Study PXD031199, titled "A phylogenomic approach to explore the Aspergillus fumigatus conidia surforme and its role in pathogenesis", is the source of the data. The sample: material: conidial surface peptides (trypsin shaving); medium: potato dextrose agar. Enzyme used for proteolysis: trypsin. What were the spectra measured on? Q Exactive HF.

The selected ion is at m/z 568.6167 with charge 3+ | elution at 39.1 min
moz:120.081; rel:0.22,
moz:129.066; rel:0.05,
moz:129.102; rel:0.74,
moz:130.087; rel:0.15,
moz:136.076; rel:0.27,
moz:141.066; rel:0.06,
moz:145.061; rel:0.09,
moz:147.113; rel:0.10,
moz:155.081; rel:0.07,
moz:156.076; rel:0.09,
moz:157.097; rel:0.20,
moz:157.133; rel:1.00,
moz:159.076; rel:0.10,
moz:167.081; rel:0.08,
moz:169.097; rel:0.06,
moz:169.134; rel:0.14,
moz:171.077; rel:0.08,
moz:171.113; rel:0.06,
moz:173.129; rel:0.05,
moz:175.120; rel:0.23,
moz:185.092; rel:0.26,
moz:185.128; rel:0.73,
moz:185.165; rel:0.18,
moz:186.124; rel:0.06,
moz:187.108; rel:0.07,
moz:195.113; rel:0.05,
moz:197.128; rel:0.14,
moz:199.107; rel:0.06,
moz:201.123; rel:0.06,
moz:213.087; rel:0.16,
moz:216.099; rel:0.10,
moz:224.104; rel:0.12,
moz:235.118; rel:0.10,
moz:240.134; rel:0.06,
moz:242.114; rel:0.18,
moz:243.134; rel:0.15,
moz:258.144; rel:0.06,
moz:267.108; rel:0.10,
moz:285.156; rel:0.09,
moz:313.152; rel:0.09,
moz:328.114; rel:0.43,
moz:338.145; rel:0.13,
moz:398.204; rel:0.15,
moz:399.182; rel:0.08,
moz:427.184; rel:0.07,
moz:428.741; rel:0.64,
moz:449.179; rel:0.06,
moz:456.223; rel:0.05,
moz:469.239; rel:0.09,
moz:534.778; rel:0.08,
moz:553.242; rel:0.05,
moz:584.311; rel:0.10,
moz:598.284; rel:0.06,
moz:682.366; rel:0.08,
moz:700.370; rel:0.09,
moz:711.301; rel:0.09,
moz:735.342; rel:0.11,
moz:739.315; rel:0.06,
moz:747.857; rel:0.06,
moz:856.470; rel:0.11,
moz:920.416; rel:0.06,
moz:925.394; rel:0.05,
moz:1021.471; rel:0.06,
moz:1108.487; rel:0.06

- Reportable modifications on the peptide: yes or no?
  The answer is no.

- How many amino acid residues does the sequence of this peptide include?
  The peptide has 17 residues.

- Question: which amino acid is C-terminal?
  L/I (leucine or isoleucine).

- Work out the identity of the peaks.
  157.13 is a2, 185.13 is b2, 216.10 is int. SGA, 224.10 is int. PSG-H2O, 242.11 is int. PSG, 243.13 is y2-H2O, 313.15 is int. PSGA, 338.15 is int. HEA, 398.20 is y3, 469.24 is y4, 598.28 is y5, 735.34 is y6, 920.42 is y8, 1021.47 is y9

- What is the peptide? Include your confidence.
  AIVPSGASTGQHEAHEL (firm, 99%)